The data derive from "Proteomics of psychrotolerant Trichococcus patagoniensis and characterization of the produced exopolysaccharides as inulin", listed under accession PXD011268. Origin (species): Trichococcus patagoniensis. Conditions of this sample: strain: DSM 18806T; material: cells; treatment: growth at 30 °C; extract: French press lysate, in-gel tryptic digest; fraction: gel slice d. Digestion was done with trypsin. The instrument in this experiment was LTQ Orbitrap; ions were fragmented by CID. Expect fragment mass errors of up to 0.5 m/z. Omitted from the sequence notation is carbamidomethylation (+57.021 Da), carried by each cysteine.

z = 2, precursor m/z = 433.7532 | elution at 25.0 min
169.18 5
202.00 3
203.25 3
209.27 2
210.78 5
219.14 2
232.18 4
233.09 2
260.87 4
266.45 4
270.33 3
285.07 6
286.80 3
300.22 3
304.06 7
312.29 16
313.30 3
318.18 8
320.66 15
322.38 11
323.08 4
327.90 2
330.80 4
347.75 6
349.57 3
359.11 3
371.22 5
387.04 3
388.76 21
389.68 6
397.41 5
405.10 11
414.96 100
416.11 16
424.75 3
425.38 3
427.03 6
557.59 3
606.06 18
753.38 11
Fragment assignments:
300.22	b3-18
318.18	b3
387.04	b4-18
405.10	b4
606.06	y6
753.38	y7
Likeliest peptide: LFGSITTK
Reliability: probable, 95%
Molecular formula: C40H67N9O12; Calculated monoisotopic mass: 865.4909 Da; Explained intensity: 15%; Bonds covered: 4 of 7; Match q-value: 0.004; Protein: Large ribosomal subunit protein bL9 (rplI, A0A2T5III4); Position in protein: 90-97; Measured neutral mass: 865.492 Da; Stretches of unproven order: I5-K8